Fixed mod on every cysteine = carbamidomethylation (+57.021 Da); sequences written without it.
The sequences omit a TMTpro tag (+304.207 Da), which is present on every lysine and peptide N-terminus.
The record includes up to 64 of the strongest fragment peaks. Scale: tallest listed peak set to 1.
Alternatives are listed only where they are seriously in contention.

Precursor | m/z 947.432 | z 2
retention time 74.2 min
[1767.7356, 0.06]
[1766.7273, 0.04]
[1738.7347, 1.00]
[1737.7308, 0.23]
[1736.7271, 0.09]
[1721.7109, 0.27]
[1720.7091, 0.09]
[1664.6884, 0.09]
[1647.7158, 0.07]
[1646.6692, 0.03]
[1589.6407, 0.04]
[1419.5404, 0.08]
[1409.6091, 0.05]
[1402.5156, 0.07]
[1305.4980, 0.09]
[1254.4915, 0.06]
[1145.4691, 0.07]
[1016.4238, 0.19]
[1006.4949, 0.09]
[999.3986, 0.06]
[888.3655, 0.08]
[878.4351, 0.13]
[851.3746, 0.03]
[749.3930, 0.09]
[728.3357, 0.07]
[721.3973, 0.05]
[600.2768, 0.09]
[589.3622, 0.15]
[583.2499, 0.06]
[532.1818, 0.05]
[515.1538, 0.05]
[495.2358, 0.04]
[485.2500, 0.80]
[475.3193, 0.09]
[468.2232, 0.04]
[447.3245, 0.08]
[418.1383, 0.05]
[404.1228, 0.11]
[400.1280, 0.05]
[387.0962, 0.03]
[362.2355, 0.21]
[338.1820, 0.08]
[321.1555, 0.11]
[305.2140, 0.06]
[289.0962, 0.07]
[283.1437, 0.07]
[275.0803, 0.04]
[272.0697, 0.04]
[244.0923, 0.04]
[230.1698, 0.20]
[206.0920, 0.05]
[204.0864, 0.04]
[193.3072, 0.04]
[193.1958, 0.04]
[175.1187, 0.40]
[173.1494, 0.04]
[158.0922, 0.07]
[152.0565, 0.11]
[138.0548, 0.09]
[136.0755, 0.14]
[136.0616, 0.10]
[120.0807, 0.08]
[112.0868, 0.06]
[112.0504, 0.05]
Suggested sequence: GLNCEQCQDFYR
Probability correct: 0.99
Lower-ranked matches: none in contention
Theoretical neutral mass: 1892.8470 Da; Share of listed intensity explained: 56%; Backbone bonds with an ion: 11 of 11; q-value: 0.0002; Source protein: Laminin subunit beta-2 (LAMB2, P55268); Protein's organism: Homo sapiens; Observed mass: 1892.849 Da; Order not fixed by the main ion series: none
Identified fragments: y3+ at 485.2500, y1+ at 175.1187, b1+ at 362.2355, y7+ at 1016.4238, b3+ at 589.3622, imm. Y at 136.0755, b5+ at 878.4351, NCE internal at 404.1228, y2-NH3+ at 321.1555, b6+ at 1006.4949, b2+ at 475.3193, b4+ at 749.3930, y4+ at 600.2768, y9+ at 1305.4980, y2+ at 338.1820, imm. F at 120.0807, y6+ at 888.3655, y10+ at 1419.5404, a2+ at 447.3245, y1-NH3+ at 158.0922, QC internal at 289.0962, y5+ at 728.3357, y8+ at 1145.4691, y10-NH3+ at 1402.5156, imm. R-NH3 at 112.0868, y4-NH3+ at 583.2499, y7-NH3+ at 999.3986, cleaved tag at 305.2140, CEQ internal at 418.1383, b9+ at 1409.6091, NCEQ internal at 532.1818, a4+ at 721.3973, CEQ-H2O internal at 400.1280, y3-NH3+ at 468.2232, NC internal at 275.0803, QD internal at 244.0923

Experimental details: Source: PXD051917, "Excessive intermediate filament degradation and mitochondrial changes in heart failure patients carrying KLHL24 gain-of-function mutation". The biological material was derived from Homo sapiens. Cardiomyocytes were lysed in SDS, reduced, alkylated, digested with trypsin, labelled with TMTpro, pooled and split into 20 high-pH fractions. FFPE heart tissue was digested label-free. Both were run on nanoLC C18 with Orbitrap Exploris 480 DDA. The digesting enzyme was trypsin. Mass spectrometer Orbitrap Exploris 480, fragmentation HCD.